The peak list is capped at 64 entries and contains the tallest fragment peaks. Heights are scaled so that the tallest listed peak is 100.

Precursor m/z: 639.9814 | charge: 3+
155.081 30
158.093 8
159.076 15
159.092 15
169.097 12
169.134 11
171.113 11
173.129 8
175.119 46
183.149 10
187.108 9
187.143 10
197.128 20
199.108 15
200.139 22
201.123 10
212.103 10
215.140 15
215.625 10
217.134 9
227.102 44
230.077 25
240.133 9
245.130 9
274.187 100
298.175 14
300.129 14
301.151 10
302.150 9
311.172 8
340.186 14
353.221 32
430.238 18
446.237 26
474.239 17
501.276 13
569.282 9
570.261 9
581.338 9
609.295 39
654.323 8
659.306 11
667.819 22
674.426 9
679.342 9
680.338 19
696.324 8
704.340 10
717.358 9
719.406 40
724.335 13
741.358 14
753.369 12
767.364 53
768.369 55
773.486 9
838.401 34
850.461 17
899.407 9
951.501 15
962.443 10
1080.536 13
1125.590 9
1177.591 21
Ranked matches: {"GGDVGNQIPELASAYGDVR": "99%"}
Modified residues: none; Intensity explained: 39%; Bonds covered: 11 of 18; Species: Cupriavidus metallidurans; Order not shown by the fragments: G1-D3, V4-I8, G16-D17
Ion assignments: y1-NH3 (158.093), y1 (175.119), b3 (230.077), y2 (274.187), internal GNQ (300.129), internal IPE (340.186), y4 (446.237), y5 (609.295), y6 (680.338), b8-NH3 (724.335), b8 (741.358), y7 (767.364), b9 (838.401), y9 (951.501), b11 (1080.536), y11 (1177.591)

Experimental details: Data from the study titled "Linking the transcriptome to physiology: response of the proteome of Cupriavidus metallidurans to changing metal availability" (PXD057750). Sample organism: Cupriavidus metallidurans CH34. Sample conditions: medium: Tris-buffered mineral salt medium with sodium gluconate. Enzyme used for proteolysis: trypsin. The mass spectrometer used was Orbitrap Exploris 480, with HCD as the fragmentation method.